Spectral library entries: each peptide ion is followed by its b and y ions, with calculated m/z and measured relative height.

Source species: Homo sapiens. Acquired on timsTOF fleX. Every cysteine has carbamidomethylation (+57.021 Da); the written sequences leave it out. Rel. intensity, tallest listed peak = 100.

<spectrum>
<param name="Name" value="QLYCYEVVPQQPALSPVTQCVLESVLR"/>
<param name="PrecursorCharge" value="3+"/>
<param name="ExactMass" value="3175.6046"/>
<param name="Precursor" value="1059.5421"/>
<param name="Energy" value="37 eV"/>
<peak_mz>288.20 408.25 474.30 488.27 602.82 603.35 700.88 716.43 744.40 800.94 815.50 857.35 884.98 949.01 956.42 975.53 1055.49 1061.57 1111.10 1204.64 1400.76 1408.66 1487.79 1671.91</peak_mz>
<height>33 28 35 43 44 37 100 38 43 51 37 41 56 47 33 18 52 30 47 35 41 26 48 29</height>
<label>"y2" "y7^2+" "y4" "y8^2+" "y10^2+" "y5" "y12^2+" "y6" "y13^2+" "y14^2+" "y7" "b6" "y16^2+" "y17^2+" "b7" "y8" "b8" "y19^2+" "y20^2+" "y10" "y12" "b11" "y13" "y15"</label>
</spectrum>

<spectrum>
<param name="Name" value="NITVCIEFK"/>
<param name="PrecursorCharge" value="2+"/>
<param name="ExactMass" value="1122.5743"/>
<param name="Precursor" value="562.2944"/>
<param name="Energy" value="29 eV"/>
<peak_mz>294.18 696.34 795.41 896.45 1009.54</peak_mz>
<height>49 44 100 40 26</height>
<label>"y2" "y5" "y6" "y7" "y8"</label>
</spectrum>

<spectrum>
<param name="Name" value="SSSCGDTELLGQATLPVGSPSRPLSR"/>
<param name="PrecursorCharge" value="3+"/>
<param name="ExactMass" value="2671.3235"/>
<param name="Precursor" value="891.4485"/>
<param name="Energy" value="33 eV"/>
<peak_mz>478.77 576.83 633.37 695.23 811.95 868.49 937.36 989.56 1097.59 1107.46 1306.56</peak_mz>
<height>89 83 82 70 82 70 64 100 67 31 37</height>
<label>"y9^2+" "y11^2+" "y12^2+" "b7" "y16^2+" "y17^2+" "b9" "y19^2+" "y21^2+" "b11" "b13"</label>
</spectrum>

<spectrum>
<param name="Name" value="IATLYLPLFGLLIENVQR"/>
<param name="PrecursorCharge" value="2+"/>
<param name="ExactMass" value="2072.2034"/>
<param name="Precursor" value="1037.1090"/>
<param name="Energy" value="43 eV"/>
<peak_mz>562.32 645.33 675.41 758.42 871.50 1398.81 1511.89</peak_mz>
<height>100 67 40 87 24 36 59</height>
<label>"b5" "y5" "b6" "y6" "y7" "y12" "y13"</label>
</spectrum>

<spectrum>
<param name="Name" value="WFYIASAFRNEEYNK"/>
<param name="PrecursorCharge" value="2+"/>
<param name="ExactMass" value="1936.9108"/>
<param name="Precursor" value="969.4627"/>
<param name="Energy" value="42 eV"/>
<peak_mz>497.22 553.26 610.30 768.37 986.48 1099.52 1257.59 1328.62</peak_mz>
<height>100 60 69 21 87 92 97 39</height>
<label>"b3" "y4" "b4" "b6" "b8" "y8" "y10" "y11"</label>
</spectrum>

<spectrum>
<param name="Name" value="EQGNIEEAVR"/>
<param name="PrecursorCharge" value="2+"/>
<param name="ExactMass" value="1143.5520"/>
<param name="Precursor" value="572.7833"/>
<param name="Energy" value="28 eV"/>
<peak_mz>274.19 345.22 429.17 474.27 542.26 603.31 716.39 830.44 887.46</peak_mz>
<height>71 100 70 46 43 99 66 57 53</height>
<label>"y2" "y3" "b4" "y4" "b5" "y5" "y6" "y7" "y8"</label>
</spectrum>

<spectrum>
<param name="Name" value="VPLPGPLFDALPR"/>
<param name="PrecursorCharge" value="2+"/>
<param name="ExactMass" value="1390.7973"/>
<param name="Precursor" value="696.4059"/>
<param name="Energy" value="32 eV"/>
<peak_mz>310.21 407.27 456.29 464.29 571.32 718.39 831.47 928.53 936.52 985.55 1082.60 1195.68</peak_mz>
<height>80 48 71 90 64 35 21 40 51 82 33 100</height>
<label>"b3" "b4" "y4" "b5" "y5" "y6" "y7" "y8" "b9" "y9" "y10" "y11"</label>
</spectrum>

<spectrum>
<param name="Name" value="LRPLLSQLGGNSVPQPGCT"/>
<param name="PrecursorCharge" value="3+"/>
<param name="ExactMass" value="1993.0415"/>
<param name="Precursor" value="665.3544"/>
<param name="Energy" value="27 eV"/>
<peak_mz>280.10 404.76 434.17 461.30 480.33 575.34 593.41 618.86 659.28 668.39 680.45 716.92 758.35 780.95 808.50 845.38 857.98 921.59 938.00 978.61 1073.47 1335.77</peak_mz>
<height>30 43 100 42 27 44 41 44 47 74 37 37 11 55 28 6 24 29 56 22 29 10</height>
<label>"y2" "b7^2+" "y4" "b8^2+" "b4" "b11^2+" "b5" "b12^2+" "y6" "b13^2+" "b6" "b14^2+" "y7" "b15^2+" "b7" "y8" "b17^2+" "b8" "b18^2+" "b9" "y11" "b13"</label>
</spectrum>